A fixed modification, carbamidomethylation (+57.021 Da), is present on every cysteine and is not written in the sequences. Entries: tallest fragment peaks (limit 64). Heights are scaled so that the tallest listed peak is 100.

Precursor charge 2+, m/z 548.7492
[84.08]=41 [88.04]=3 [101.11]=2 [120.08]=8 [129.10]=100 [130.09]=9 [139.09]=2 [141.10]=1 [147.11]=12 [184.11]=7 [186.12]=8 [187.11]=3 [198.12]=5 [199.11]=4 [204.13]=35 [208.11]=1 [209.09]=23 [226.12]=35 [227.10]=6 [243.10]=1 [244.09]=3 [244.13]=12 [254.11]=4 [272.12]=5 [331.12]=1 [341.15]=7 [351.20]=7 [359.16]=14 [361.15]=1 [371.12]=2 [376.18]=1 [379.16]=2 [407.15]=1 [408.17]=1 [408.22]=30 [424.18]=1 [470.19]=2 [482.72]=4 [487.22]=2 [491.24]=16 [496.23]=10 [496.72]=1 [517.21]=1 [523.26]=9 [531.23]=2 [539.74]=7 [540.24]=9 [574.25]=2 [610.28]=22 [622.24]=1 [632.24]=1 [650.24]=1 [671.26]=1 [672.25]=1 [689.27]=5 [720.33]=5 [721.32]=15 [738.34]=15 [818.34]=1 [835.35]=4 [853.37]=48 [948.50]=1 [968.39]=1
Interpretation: DKDQSDGFGK - 99%
Monoisotopic mass: 1095.4833 Da
Mass error: +0.5 ppm
Explained intensity: 85%
Cleavages seen: 9 of 9
Taxon: Mus musculus
Measured neutral mass: 1095.484 Da
Marked peaks: 84.08: imm(K-NH3); 88.04: a1+; 101.11: imm(K); 120.08: imm(F); 129.10: y1-H2O+; 130.09: y1-NH3+; 147.11: y1+; 186.12: y2-H2O+; 187.11: y2-NH3+; 204.13: y2+; 226.12: b2-H2O+; 227.10: b2-NH3+; 244.09: internal DQ; 244.13: b2+; 331.12: internal DQS; 341.15: b3-H2O+; 351.20: y3+; 359.16: b3+; 408.22: y4+; 470.19: b4-NH3+; 482.72: y9-NH3++; 487.22: b4+; 491.24: y9++; 523.26: y5+; 539.74: precursor-H2O++; 540.24: precursor-NH3++; 574.25: b5+; 610.28: y6+; 672.25: b6-NH3+; 689.27: b6+; 720.33: y7-H2O+; 721.32: y7-NH3+; 738.34: y7+; 853.37: y8+

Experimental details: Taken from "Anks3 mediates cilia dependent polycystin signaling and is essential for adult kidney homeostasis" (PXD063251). Sample species: Mus musculus. The sample: strain: Pkd1 flox/flox; Pax8rtTA; TetOCre; material: primary kidney cell culture; extract: anti-Anks3 immunoprecipitate, 75 kDa gel band. Digest: trypsin. Run on Q Exactive Plus.